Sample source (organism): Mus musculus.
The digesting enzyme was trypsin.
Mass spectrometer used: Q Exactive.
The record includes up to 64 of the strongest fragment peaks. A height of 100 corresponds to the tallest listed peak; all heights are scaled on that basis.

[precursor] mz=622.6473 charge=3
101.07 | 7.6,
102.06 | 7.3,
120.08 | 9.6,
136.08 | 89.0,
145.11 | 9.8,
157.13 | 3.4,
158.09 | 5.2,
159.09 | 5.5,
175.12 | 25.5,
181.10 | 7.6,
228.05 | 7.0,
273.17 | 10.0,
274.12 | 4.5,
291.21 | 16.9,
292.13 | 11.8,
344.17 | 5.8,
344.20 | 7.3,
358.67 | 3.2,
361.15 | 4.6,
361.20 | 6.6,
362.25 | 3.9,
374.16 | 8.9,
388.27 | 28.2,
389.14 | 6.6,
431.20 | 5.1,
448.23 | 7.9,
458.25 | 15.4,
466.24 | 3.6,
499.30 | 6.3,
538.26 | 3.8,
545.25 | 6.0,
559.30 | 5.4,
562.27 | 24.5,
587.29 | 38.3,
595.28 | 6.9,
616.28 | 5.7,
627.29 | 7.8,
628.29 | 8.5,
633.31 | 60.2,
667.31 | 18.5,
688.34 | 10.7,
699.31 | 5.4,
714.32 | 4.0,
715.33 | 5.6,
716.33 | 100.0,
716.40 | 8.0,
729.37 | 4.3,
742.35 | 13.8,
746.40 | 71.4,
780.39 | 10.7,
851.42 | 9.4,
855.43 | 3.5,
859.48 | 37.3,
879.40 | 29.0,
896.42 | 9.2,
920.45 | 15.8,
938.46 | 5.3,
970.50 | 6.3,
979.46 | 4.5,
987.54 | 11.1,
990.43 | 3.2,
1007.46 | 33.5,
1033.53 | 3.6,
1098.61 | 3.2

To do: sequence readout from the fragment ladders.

The precursor has m/z 622.6473 and charge 3+, which gives a neutral mass of 1864.920 Da.

Beginning at water plus a proton (19.018), read the y ions from the C-terminus:
y1 175.12: +156.10 = R
y2 361.20: +186.08 = W
y3 448.23: +87.03 = S
y4 562.27: +114.04 = N
y5 633.31: +71.04 = A
y6 746.40: +113.09 = L/I
y7 859.48: +113.08 = L/I
y8 987.54: +128.06 = Q
What remains between the final y ion and the whole peptide (MH+)? 878.39 = a gap that this step does not resolve

b series from the N-terminal end, starting value H+ (1.007):
b1 273.17: +272.16 = Q with the terminal +144.10
b2 344.20: +71.03 = A
b3 458.25: +114.05 = N
b4 587.29: +129.04 = E
b5 716.33: +129.04 = E
b6 879.40: +163.07 = Y
b7 1007.46: +128.06 = Q

The peptide assignment is (+144.10)-QANEEYQILANSWR, for which the calculated mass is 1864.919 Da. Telling L from I takes more than these masses.

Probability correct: 99%
Peaks accounted for: Imm-Q at 101.07, Imm-E at 102.06, Imm-Y at 136.08, whole tag at 145.11, y1-NH3+ at 158.09, Imm-W at 159.09, y1+ at 175.12, b1+ at 273.17, internal SW at 274.12, internal YQ at 292.13, y2-NH3+ at 344.17, b2+ at 344.20, y2+ at 361.20, y3-NH3+ at 431.20, y3+ at 448.23, b3+ at 458.25, y4-NH3+ at 545.25, a4+ at 559.30, y4+ at 562.27, b4+ at 587.29, y5-NH3+ at 616.28, y5+ at 633.31, a5+ at 688.34, b5-NH3+ at 699.31, b5+ at 716.33, y6-NH3+ at 729.37, y6+ at 746.40, y7+ at 859.48, b6+ at 879.40, y8-NH3+ at 970.50, a7+ at 979.46, y8+ at 987.54, b7-NH3+ at 990.43, b7+ at 1007.46